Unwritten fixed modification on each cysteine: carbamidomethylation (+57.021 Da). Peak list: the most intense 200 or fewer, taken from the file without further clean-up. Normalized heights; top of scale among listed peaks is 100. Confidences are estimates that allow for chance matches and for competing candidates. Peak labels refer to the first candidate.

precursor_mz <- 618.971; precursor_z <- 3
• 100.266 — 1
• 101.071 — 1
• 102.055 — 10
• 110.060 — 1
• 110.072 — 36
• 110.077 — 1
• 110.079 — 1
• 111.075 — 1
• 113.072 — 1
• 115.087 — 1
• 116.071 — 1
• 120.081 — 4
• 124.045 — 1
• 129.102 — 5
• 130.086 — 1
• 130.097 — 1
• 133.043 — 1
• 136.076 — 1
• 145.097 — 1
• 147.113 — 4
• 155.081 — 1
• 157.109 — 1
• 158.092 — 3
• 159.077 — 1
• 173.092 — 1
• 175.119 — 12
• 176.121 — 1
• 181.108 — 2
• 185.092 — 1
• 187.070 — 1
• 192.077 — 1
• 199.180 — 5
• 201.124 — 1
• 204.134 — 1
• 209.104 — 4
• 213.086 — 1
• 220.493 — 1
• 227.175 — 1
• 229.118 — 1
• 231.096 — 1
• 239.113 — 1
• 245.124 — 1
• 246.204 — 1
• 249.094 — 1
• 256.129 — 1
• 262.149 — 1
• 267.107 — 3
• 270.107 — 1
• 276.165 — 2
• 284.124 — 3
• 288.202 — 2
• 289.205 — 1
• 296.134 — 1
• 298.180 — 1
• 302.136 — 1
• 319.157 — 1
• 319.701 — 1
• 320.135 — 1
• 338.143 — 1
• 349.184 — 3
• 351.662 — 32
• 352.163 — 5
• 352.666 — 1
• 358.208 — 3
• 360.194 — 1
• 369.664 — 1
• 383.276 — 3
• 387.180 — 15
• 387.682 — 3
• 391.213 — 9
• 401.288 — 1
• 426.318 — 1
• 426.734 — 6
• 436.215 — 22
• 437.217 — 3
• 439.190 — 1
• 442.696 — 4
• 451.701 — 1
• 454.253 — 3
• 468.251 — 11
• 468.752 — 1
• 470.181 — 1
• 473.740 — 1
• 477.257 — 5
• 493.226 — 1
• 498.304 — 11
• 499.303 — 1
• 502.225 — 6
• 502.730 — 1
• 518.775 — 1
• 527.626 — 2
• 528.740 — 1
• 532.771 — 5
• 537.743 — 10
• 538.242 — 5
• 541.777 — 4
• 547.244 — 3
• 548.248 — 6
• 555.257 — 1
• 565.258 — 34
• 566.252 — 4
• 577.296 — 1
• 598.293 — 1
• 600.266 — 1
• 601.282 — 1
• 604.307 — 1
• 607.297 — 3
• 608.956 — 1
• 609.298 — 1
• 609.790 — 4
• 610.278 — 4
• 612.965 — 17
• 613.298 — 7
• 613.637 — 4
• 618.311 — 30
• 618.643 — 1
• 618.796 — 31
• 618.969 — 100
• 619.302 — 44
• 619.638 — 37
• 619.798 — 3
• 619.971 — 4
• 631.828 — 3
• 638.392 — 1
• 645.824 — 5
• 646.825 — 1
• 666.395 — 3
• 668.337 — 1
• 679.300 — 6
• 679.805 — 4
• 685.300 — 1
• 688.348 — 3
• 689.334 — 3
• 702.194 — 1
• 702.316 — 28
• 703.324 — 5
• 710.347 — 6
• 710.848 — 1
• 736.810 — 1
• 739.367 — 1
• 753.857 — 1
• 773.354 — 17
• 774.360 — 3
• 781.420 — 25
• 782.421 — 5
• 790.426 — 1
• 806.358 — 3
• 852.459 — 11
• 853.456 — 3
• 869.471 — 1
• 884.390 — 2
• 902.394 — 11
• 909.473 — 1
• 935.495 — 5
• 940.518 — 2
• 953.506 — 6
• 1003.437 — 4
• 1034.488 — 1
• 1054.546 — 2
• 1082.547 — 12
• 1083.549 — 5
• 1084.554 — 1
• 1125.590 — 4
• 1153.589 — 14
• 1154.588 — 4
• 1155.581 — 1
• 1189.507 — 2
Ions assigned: none
Plausible peptides: unknown

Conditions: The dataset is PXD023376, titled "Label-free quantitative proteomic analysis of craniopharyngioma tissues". organism=Homo sapiens. Conditions of this sample: material: tumor tissue; clinical group: adamantinomatous craniopharyngioma. Enzyme: trypsin. Instrument: Q Exactive Plus (fragmentation by HCD).